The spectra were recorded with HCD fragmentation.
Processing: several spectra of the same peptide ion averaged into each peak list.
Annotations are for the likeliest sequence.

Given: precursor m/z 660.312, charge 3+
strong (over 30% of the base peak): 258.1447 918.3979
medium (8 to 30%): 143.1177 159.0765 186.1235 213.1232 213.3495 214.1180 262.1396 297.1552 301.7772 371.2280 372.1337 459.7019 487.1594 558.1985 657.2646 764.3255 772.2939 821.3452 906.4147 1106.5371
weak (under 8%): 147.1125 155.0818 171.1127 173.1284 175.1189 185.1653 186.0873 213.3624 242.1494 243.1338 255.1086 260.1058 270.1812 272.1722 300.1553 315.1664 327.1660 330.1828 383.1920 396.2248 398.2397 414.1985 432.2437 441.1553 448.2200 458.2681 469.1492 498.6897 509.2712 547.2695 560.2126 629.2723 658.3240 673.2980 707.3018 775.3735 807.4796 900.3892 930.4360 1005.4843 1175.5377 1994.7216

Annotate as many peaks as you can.
147.1125  y1
262.1396  y2
432.2437  y4
547.2695  y5
707.3018  y6
764.3255  y7
821.3452  y8
918.3979  y9
459.7019  y9²⁺
1175.5377  y12
159.0765  b2
258.1447  b3
371.2280  b4
900.3892  y9-H2O
658.3240  b7-H2O
930.4360  b10-H2O
143.1177  internal AV-CO
155.0818  internal PG
171.1127  internal AV
186.0873  internal QG
260.1058  internal MQ
372.1337  internal PGGC[Carbamidomethyl]
487.1594  internal PGGC[Carbamidomethyl]D
558.1985  internal PGGC[Carbamidomethyl]DA

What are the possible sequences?
- SAVLSSMQGSLPGGC[Carbamidomethyl]DAVDK: very high

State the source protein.
Biotin sulfoxide reductase (bisC, P20099), residues 373 to 392.

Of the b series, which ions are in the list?
b2, b3 and b4.

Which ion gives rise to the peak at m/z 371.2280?
The peak at m/z 371.2280 comes from b4, that is, the first 4 residues (SAVL), charge 1+.

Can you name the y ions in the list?
y1, y2, y4, y5, y6, y7, y8, y9 and y12.